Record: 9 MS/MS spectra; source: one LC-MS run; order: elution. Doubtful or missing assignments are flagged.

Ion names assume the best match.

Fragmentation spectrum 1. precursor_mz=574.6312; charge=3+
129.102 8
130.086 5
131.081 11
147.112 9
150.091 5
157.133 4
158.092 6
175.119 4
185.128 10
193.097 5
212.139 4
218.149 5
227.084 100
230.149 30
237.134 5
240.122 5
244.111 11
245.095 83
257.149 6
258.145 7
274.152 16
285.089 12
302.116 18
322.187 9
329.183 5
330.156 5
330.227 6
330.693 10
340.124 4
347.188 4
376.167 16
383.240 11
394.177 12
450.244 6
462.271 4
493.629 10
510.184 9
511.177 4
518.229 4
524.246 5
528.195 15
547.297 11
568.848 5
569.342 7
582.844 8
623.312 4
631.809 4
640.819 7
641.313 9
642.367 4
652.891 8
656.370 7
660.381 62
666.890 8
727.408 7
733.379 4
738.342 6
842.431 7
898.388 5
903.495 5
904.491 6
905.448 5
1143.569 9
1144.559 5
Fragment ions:
129.102 → y1-H2O+
130.086 → y1-NH3+
131.081 → a1+
147.112 → y1+
230.149 → a2+
258.145 → b2+
329.183 → b3+
383.240 → y3+
569.342 → y5+
631.809 → y12-H2O++
640.819 → y12++
656.370 → y6+
727.408 → y7+
842.431 → y8+
1143.569 → y11+
Interpretation: [Carbamidomethyl]-TVAIHSDVDASSVHVK
Estimated confidence: favoured, 70%
Runners-up: none of these [outside chance, 30%]

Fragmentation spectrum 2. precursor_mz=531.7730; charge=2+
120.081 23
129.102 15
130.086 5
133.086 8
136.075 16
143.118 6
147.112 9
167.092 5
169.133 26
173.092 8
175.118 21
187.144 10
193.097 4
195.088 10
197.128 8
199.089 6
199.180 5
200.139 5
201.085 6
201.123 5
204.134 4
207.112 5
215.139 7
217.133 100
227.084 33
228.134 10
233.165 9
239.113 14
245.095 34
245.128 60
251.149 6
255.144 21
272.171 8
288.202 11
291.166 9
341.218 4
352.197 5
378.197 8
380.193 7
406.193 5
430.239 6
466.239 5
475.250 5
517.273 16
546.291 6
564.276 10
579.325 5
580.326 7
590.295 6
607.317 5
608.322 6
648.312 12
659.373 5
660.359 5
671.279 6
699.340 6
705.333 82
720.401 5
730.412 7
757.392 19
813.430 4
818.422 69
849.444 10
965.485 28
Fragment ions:
120.081 → imm(F)
175.118 → y1+
217.133 → a2+
245.128 → b2+
255.144 → y2-NH3+
272.171 → y2+
430.239 → y4+
517.273 → y5+
648.312 → y6+
705.333 → y7+
818.422 → y8+
965.485 → y9+
Interpretation: PFIGMSSAPR
Estimated confidence: secure, 99%
Modified residues: none
Calculated monoisotopic mass: 1061.5328 Da
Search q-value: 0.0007
Stretches of unproven order: S7-A8

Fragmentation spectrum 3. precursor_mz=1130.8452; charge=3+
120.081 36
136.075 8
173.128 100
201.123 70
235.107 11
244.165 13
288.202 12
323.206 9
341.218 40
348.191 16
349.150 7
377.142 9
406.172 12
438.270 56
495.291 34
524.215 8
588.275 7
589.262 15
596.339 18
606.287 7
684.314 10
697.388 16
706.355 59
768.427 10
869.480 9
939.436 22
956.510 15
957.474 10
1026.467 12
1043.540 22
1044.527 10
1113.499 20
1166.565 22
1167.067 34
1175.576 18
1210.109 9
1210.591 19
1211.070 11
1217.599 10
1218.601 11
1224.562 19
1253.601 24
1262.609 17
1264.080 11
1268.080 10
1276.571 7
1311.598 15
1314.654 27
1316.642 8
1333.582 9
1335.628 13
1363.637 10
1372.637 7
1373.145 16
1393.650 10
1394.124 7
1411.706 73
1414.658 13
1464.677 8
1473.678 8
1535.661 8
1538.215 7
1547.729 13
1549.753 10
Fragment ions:
120.081 → imm(F)
136.075 → imm(Y)
173.128 → a2+
201.123 → b2+
235.107 → internal FS
244.165 → y2+
323.206 → y3-H2O+
341.218 → y3+
348.191 → b3+
349.150 → internal FSN
406.172 → internal FSNG
438.270 → y4+
495.291 → y5+
588.275 → b6-H2O+
589.262 → b6-NH3+
596.339 → y6+
606.287 → b6+
684.314 → internal PSMRPD
697.388 → y7+
706.355 → y15++
768.427 → y8+
869.480 → y9+
956.510 → y10+
1043.540 → y11+
1175.576 → y24-H3PO4++
1217.599 → y13+
1218.601 → y13+ isotope
1224.562 → y24++
1262.609 → y26-H3PO4++
1268.080 → y25++
1311.598 → y26++
1314.654 → y14+
1372.637 → y28-H3PO4++
1373.145 → y28-H3PO4++ isotope
1411.706 → y15+
1414.658 → b13+
Interpretation: TVFSNGYSSPSMRPDVSS[Phospho]PPSSSSTATTGPPPK
Estimated confidence: uncertain, 50%
Runners-up: TVFSNGYSSPS[Phospho]MRPDVSSPPSSSSTATTGPPPK [outside chance, 25%]; TVFSNGYSSPSMRPDVS[Phospho]SPPSSSSTATTGPPPK [outside chance, 20%]
The site of the modification is ambiguous.

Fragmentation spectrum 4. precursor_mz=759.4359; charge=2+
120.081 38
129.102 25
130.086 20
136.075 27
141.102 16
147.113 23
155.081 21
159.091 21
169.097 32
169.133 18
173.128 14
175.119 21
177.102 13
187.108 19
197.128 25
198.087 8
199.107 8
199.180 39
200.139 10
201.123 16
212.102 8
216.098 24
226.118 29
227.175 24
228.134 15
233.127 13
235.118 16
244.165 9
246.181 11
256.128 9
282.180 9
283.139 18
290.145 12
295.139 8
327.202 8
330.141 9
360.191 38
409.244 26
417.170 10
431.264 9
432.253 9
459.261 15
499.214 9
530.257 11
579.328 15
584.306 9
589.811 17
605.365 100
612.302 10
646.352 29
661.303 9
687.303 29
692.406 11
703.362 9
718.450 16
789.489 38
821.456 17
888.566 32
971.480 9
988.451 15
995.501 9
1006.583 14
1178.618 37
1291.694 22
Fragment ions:
120.081 → imm(F)
175.119 → y1+
199.180 → a2+
227.175 → b2+
431.264 → internal IFGI
432.253 → y4+
579.328 → y5+
589.811 → y10++
646.352 → y11++
692.406 → y6+
821.456 → y7+
1006.583 → y8+
1178.618 → y10+
1291.694 → y11+
Interpretation: LIIGDK[Carbamidomethyl]EIFGISR
Estimated confidence: uncertain, 60%
Runners-up: LIIGD[Carbamidomethyl]KEIFGISR [outside chance, 10%]; LIIGDKE[Carbamidomethyl]IFGISR [outside chance, 5%]; none of these [outside chance, 25%]
The site of the modification is ambiguous.

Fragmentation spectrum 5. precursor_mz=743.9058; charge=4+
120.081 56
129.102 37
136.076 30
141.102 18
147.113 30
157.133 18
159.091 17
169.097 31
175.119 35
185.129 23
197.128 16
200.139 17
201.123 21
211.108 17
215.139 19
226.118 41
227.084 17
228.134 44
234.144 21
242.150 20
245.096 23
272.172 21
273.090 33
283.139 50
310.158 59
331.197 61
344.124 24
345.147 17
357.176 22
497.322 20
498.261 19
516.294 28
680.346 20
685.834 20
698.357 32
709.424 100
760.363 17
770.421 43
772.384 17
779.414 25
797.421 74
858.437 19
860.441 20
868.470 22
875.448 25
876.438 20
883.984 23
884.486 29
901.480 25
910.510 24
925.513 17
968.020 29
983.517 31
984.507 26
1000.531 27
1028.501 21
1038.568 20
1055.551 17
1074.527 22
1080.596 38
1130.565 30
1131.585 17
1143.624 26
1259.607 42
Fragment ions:
129.102 → y1-H2O+
147.113 → y1+
215.139 → a2+
234.144 → y2+
283.139 → internal PAN
331.197 → y3+
680.346 → b4-H2O+
698.357 → b4+
709.424 → y7+
770.421 → y15++
779.414 → b5-H2O+
797.421 → b5+
883.984 → y17++
884.486 → y17++ isotope
910.510 → b6+
968.020 → y19++
1038.568 → b7+
1055.551 → b18-NH3++
1080.596 → y10+
Interpretation: IETK[Biotin]VLQPANLGSTLTPHHPPALPSK
Estimated confidence: uncertain, 40%
Runners-up: none of these [uncertain, 60%]

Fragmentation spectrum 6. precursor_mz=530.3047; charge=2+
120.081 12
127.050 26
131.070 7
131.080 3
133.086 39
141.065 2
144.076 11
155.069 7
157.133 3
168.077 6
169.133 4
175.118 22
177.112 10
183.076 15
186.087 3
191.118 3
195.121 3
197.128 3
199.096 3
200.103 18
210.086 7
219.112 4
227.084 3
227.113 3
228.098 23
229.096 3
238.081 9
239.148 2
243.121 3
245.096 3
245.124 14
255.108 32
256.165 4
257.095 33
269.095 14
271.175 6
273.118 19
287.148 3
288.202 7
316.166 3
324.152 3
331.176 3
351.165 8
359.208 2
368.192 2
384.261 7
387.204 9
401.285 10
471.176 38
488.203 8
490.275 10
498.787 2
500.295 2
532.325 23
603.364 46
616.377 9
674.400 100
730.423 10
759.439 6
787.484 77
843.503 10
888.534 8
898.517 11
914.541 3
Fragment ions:
144.076 → a1+
175.118 → y1+
245.124 → a2+
255.108 → b2-H2O+
256.165 → internal LAA
271.175 → y2-NH3+
273.118 → b2+
288.202 → y2+
316.166 → internal AML
368.192 → b3-H2O+
384.261 → y3-NH3+
387.204 → internal LAAM
401.285 → y3+
532.325 → y4+
603.364 → y5+
674.400 → y6+
787.484 → y7+
888.534 → y8+
Interpretation: [Carbamidomethyl]-NTLAAMLIR
Estimated confidence: probable, 90%
Modified residues: carbamidomethylation on the N-terminus
Calculated monoisotopic mass: 1058.5907 Da
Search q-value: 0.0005
Stretches of unproven order: none

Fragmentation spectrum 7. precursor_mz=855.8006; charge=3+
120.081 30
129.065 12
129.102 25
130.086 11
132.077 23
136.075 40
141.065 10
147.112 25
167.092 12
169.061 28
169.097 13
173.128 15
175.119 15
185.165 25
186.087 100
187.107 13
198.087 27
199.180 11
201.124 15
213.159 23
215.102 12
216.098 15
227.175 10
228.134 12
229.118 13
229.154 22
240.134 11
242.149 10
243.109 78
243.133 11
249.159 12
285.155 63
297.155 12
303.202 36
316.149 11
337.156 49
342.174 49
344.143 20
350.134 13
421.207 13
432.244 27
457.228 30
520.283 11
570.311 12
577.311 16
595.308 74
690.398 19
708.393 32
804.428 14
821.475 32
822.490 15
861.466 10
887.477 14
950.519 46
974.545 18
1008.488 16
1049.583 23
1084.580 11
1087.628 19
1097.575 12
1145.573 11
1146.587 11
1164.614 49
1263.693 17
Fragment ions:
129.102 → y1-H2O+
130.086 → y1-NH3+
136.075 → imm(Y)
147.112 → y1+
169.061 → b2-NH3+
169.097 → internal PA
173.128 → internal TV-CO
185.165 → internal VL-CO
186.087 → b2+
187.107 → internal VD-CO
198.087 → internal NT-H2O
199.180 → internal LL-CO
201.124 → internal TV
213.159 → internal VL
215.102 → internal VD
216.098 → internal NT
227.175 → internal LL
228.134 → internal QV
229.118 → internal VE
229.154 → y2-NH3+
243.133 → internal EL
285.155 → b3+
303.202 → y3+
316.149 → internal TVD
344.143 → internal DVE
350.134 → internal YEG
432.244 → y4+
457.228 → internal DVEL
577.311 → internal PAH[Carbamidomethyl]TL
595.308 → y5+
690.398 → internal PAH[Carbamidomethyl]TLL
708.393 → y6+
821.475 → y7+
861.466 → b8+
950.519 → y8+
974.545 → b9+
1049.583 → y9+
1084.580 → y19++
1087.628 → b10+
1164.614 → y10+
1263.693 → y11+
Interpretation: GQVLPAH[Carbamidomethyl]TLLNTVDVELIYEGVK
Estimated confidence: favoured, 65%
Runners-up: none of these [outside chance, 35%]

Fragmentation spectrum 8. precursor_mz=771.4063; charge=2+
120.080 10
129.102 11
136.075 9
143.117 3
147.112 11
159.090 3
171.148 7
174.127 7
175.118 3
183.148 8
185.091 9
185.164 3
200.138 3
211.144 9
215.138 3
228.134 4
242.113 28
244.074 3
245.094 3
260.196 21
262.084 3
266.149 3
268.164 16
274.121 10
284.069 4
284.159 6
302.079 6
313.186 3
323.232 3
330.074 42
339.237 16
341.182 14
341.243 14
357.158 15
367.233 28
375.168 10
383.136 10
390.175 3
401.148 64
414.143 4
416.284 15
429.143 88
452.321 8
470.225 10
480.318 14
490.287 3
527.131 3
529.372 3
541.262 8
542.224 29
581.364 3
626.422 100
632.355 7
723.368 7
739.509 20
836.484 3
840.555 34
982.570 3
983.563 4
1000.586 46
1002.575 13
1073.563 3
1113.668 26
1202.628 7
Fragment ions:
129.102 → y1-H2O+
147.112 → y1+
183.148 → internal LP-CO
211.144 → internal LP
215.138 → internal TL
244.074 → internal C[Carbamidomethyl]T-H2O
260.196 → y2+
262.084 → internal C[Carbamidomethyl]T
268.164 → internal PLG
274.121 → internal LC[Carbamidomethyl]
302.079 → a3+
330.074 → b3+
357.158 → internal LC[Carbamidomethyl]T-H2O
367.233 → internal PLGV
375.168 → internal LC[Carbamidomethyl]T
401.148 → a4+
416.284 → y4+
429.143 → b4+
480.318 → internal PLGVL
529.372 → y5+
542.224 → b5+
626.422 → y6+
739.509 → y7+
840.555 → y8+
982.570 → y9-H2O+
983.563 → y9-NH3+
1000.586 → y9+
1113.668 → y10+
Interpretation: C[Pyro-carbamidomethyl]DAVLC[Carbamidomethyl]TLPLGVLK
Estimated confidence: favoured, 70%
Runners-up: none of these [outside chance, 30%]

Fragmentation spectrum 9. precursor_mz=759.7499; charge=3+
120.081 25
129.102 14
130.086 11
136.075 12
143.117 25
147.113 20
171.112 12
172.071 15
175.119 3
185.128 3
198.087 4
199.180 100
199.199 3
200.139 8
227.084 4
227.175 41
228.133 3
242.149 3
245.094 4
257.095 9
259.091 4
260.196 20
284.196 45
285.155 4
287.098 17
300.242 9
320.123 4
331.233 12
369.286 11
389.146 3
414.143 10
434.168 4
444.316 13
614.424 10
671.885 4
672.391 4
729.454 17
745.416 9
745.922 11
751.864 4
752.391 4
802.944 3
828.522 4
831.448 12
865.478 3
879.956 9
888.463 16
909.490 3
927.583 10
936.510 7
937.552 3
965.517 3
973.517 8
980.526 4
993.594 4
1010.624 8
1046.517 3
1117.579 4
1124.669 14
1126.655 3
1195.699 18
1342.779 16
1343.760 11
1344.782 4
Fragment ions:
129.102 → b2++
130.086 → y1-NH3+
147.113 → y1+
260.196 → y2+
331.233 → y3+
672.391 → y13++
1117.579 → b10+
1343.760 → b12+
Interpretation: KKLSETEDSVIIIDSSPTALK selected as M+3
Estimated confidence: uncertain, 50%
Runners-up: none of these [uncertain, 50%]

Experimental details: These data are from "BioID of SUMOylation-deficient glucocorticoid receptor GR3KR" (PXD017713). The sample comes from Homo sapiens. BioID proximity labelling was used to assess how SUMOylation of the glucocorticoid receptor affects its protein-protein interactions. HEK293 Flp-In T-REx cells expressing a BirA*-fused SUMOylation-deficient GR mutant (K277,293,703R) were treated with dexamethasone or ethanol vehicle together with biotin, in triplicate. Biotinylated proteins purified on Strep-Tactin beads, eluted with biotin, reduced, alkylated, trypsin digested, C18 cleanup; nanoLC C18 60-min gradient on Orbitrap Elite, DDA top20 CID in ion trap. The sample: strain: Flp-In 293 T-REx; material: cells; genotype: BirA*-GR3KR SUMOylation-deficient glucocorticoid receptor (K277,293,703R), tetracycline-inducible; treatment: dexamethasone; time: 6 h; extract: Strep-Tactin biotin pull-down. Protein digestion was performed with trypsin. Spectra were recorded on LTQ Orbitrap Elite using HCD fragmentation.